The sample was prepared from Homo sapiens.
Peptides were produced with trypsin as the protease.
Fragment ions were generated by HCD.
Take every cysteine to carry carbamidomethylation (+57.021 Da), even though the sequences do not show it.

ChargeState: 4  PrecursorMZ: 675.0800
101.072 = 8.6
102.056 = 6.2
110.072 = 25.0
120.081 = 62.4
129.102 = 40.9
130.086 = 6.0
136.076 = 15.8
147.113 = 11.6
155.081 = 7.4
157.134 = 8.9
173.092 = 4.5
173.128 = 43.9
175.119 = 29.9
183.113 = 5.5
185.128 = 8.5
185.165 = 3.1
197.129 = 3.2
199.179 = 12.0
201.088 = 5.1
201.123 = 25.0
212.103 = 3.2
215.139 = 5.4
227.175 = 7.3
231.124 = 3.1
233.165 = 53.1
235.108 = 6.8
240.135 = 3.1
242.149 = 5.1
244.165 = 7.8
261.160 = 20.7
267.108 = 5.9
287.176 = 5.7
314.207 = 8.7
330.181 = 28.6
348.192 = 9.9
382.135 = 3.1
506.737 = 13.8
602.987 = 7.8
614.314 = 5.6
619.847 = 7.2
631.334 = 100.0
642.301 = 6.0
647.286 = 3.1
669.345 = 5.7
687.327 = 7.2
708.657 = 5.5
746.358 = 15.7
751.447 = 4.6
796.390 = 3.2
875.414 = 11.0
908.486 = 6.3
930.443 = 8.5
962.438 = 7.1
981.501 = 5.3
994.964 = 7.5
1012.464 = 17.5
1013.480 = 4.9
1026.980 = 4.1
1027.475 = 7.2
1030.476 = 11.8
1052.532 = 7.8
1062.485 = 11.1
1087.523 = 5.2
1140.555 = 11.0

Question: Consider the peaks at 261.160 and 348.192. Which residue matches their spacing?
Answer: The residue mass of serine (S) is 87.032, which matches the gap of 87.032.

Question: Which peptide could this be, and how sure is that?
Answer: IFSIIAEGEM(ox)HEAIKHEDPCAKR
Chance of being right: 0.90

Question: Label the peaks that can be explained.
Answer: 175.12: y1 | 631.33: y5 | 746.36: y6 | 875.41: y7 | 1012.46: y8 | 506.74: y8 2+ | 1140.56: y9 | 962.44: y16 2+ | 1026.98: y17 2+ | 1062.49: y18 2+ | 708.66: y18 3+ | 261.16: b2 | 348.19: b3 | 687.33: b12 2+ | 614.31: y5-NH3 | 930.44: y16-CH4SO 2+ | 994.96: y17-CH4SO 2+ | 330.18: b3-H2O | 233.17: a2 | 157.13: internal-IA-CO | 173.09: internal-AE-CO | 173.13: internal-SI-CO | 183.11: internal-SI-H2O | 185.13: internal-IA | 199.18: internal-II-CO | 201.09: internal-AE | 201.12: internal-SI | 227.18: internal-II | 235.11: internal-FS | 267.11: internal-HE | 314.21: internal-SII | 382.14: internal-HED | 102.06: immonium E | 110.07: immonium H | 120.08: immonium F | 1027.48: y17 2+ M+1

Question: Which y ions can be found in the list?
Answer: y1, y5, y6, y7, y8, y9, y16, y17 and y18.

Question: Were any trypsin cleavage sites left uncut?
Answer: No cut occurred after K15 and K22, so the count is 2.

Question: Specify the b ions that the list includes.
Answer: b2, b3 and b12.

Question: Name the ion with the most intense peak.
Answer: Ion y5 is the peak at m/z 631.334: the last 5 residues (PCAKR), charge 1+.